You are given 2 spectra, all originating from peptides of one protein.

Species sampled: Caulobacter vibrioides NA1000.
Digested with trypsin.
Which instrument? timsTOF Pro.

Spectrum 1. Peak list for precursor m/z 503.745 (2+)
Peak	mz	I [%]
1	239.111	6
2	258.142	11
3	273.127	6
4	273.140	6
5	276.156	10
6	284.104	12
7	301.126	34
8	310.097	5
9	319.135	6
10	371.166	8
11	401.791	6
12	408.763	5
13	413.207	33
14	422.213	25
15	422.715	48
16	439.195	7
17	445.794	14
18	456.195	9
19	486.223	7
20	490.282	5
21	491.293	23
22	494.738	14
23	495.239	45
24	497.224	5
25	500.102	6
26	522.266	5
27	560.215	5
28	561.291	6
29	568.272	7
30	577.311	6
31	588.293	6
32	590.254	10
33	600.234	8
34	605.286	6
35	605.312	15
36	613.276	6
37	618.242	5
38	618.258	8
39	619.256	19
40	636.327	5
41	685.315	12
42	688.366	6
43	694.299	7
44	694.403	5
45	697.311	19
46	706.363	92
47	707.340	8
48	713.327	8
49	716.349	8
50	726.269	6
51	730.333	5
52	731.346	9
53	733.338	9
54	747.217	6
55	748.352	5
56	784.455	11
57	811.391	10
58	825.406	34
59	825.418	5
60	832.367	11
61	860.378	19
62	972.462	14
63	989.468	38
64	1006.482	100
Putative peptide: YHTDTLEK 99%
Fragment annotation:
  239.11 int(HT)
  258.14 y2-H2O
  273.14 a2
  276.16 y2
  301.13 b2
  413.21 y7-H2O 2+
  422.21 y7 2+
  490.28 y4
  494.74 p-H2O 2+
  495.24 p-NH3 2+
  588.29 y5-NH3
  590.25 a5
  600.23 b5-H2O
  605.31 y5
  618.26 b5
  706.36 y6
  713.33 b6-H2O
  731.35 b6
  825.41 y7-H2O
  860.38 b7
  1006.48 p

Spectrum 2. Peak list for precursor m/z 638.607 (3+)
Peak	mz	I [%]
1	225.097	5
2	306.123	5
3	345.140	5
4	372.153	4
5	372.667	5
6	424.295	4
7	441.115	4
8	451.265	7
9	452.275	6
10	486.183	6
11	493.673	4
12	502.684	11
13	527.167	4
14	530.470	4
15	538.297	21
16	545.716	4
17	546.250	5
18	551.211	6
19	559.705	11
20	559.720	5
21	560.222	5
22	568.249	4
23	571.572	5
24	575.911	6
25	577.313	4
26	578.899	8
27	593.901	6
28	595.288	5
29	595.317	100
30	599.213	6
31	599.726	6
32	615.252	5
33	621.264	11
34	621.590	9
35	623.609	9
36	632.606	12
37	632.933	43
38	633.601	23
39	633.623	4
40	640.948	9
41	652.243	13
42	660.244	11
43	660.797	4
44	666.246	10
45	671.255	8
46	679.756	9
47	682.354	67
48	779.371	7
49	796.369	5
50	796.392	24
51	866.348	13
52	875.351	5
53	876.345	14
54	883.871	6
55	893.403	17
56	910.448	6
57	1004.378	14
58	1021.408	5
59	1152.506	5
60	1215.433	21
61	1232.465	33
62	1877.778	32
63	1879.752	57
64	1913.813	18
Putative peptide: FGTMHDGEENNSGSLYR 99%
Fragment annotation:
  345.14 b6 2+
  451.27 y3
  502.68 b9 2+
  538.30 y4
  551.21 b10-NH3 2+
  559.72 b10 2+
  560.22 b10 2+ iso1
  577.31 y5-H2O
  595.32 y5
  632.61 p-H2O 3+
  632.93 p-NH3 3+
  660.24 b12 2+
  671.26 b6-H2O
  679.76 b13-H2O 2+
  682.35 y6
  779.37 y7-NH3
  796.39 y7
  875.35 b8
  883.87 y16 2+
  893.40 y8-NH3
  910.45 y8
  1004.38 b9
  1215.43 b11-NH3
  1232.47 b11
  1913.81 p

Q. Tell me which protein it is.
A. D-xylonolactone lactonase (xylC, Q9A9Z1).

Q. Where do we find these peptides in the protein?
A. FGTMHDGEENNSGSLYR (112-128), YHTDTLEK (157-164).

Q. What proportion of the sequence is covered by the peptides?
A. Coverage 9% (25/289 residues).